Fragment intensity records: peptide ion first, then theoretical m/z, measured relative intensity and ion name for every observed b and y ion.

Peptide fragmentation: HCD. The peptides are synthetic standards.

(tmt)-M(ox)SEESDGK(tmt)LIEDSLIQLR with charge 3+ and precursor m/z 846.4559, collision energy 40
175.119 519 y1
288.203 100 y2
377.206 50 b1
416.262 130 y3
529.346 60 y4
593.280 20 b3
642.430 70 y5
669.834 70 b8++
722.323 20 b4
726.376 50 b9++
729.462 999 y6
778.982 40 y11++
782.918 20 b10++
807.493 749 y12++
844.489 230 y7
865.006 50 y13++
904.953 60 b12++
908.523 90 y14++
924.382 40 b6
948.469 50 b13++
973.044 200 y15++
973.531 370 y8
1005.011 20 b14++
1037.565 150 y16++
1081.081 120 y17++
1086.615 230 y9
1199.699 170 y10
1613.979 10 y12

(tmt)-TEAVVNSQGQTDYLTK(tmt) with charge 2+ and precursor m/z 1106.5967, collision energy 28
331.218 200 b1
376.276 579 y1
460.260 490 b2
477.323 529 y2
531.298 549 b3
590.407 300 y3
630.366 979 b4
729.434 949 b5
753.471 999 y4
843.477 460 b6
868.498 200 y5
930.509 240 b7
969.545 180 y6
1058.568 300 b8
1115.589 70 b9
1154.625 370 y8
1243.648 120 b10
1282.684 130 y9
1344.696 50 b11
1369.716 220 y10
1459.723 290 b12
1483.759 310 y11
1582.827 200 y12
1735.870 60 b14

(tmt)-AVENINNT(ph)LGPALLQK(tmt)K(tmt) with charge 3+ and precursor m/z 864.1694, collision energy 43
301.207 699 b1
367.270 40 y2++
376.276 999 y1
400.276 490 b2
487.842 90 y4++
529.318 539 b3
628.429 110 y7++
643.361 879 b4
656.939 170 y8++
733.534 160 y2
756.445 260 b5
861.592 150 y3
870.488 250 b6
974.676 140 y4
984.531 100 b7
1087.760 110 y5
1255.850 60 y7
1312.872 130 y8

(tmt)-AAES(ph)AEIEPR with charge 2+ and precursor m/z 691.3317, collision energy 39
175.119 250 y1
272.172 999 y2
301.207 150 b1
372.244 120 b2
401.214 30 y3
501.287 90 b3
514.298 110 y4
643.341 20 y5
714.378 50 y6
868.365 30 b6

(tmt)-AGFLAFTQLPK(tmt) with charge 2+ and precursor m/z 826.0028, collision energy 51
301.207 390 b1
358.229 739 b2
376.276 200 y1
473.328 390 y2
505.297 999 b3
586.413 20 y3
618.381 619 b4
689.418 420 b5
836.487 90 b6
937.534 20 b7

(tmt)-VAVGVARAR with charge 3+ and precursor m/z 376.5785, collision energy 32
175.119 390 y1
201.632 20 y3++
237.151 40 y4++
246.156 120 y2
286.685 20 y5++
315.196 70 y6++
329.239 230 b1
364.730 90 y7++
400.276 749 b2
402.257 30 y3
441.790 170 b7++
473.294 140 y4
499.344 250 b3
556.366 999 b4
572.363 60 y5
629.384 200 y6
655.434 130 b5
726.471 40 b6
728.453 90 y7
799.490 180 y8

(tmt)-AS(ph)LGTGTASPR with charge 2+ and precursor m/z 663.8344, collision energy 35
175.119 669 y1
272.172 619 y2
301.207 999 b1
359.204 290 y3
430.241 150 y4
468.206 250 b2
531.289 100 y5
588.310 290 y6
638.311 120 b4
689.358 100 y7
746.379 629 y8
859.463 759 y9

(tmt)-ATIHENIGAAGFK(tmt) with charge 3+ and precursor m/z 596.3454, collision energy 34
326.205 20 y4++
326.703 350 b4++
376.276 140 y1
391.224 420 b5++
402.255 60 b2
448.245 999 b6++
504.787 140 b7++
515.339 210 b3
523.344 70 y2
533.298 260 b8++
568.817 100 b9++
580.366 220 y3
604.335 30 b10++
632.846 10 b11++
651.403 160 y4
652.398 100 b4
722.440 70 y5
779.461 240 y6
781.441 30 b5
892.545 30 y7
895.484 10 b6
1006.588 20 y8

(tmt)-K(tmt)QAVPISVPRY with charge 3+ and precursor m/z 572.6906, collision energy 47
182.081 20 y1
294.218 330 b1++
338.182 20 y2
358.247 999 b2++
393.766 909 b3++
435.235 210 y3
443.300 539 b4++
491.826 60 b5++
534.303 30 y4
548.368 60 b6++
587.428 130 b1
591.884 30 b7++
621.336 130 y5
715.487 110 b2
734.420 60 y6
786.524 90 b3
831.472 210 y7
885.592 50 b4
930.541 20 y8
1001.578 20 y9
1129.636 20 y10

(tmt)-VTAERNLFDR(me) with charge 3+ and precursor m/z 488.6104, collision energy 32
189.135 999 y1
226.119 20 y3++
304.162 90 y2
329.239 110 b1
393.737 200 b5++
417.733 210 y6++
430.286 130 b2
450.759 100 b6++
451.230 250 y3
501.323 230 b3
507.301 60 b7++
564.314 130 y4
568.296 90 y9++
580.835 60 b8++
630.366 190 b4
638.348 519 b9++
678.357 150 y5

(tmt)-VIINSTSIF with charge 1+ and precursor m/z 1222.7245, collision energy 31
329.239 679 b1
442.323 999 b2
555.407 669 b3
669.450 519 b4
756.482 340 b5
857.529 300 b6
944.561 500 b7
1057.646 180 b8